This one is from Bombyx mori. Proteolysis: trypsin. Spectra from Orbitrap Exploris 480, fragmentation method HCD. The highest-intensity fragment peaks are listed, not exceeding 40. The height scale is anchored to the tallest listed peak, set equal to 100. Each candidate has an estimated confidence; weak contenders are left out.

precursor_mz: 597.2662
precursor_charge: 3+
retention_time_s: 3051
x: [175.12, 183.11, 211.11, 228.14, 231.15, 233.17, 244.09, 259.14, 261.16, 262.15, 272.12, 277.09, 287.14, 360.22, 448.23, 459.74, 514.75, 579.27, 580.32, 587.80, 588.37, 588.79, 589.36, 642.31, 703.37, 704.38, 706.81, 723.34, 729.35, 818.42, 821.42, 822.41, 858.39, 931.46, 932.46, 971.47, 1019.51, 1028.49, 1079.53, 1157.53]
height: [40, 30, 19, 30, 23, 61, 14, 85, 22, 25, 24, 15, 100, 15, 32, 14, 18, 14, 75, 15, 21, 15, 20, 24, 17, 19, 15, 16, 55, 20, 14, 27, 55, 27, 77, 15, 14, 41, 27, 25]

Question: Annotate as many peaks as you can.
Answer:
* 175.12 = y(1)
* 211.11 = b(2)-NH3
* 228.14 = b(2)
* 262.15 = y(2)
* 448.23 = y(3)
* 514.75 = y(9)++
* 579.27 = y(10)++
* 642.31 = y(5)
* 729.35 = y(6)
* 858.39 = y(7)
* 971.47 = y(8)
* 1028.49 = y(9)
* 1157.53 = y(10)

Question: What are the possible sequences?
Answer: LNEEM[Oxidation]EGLESGHWSR (prob. 0.99)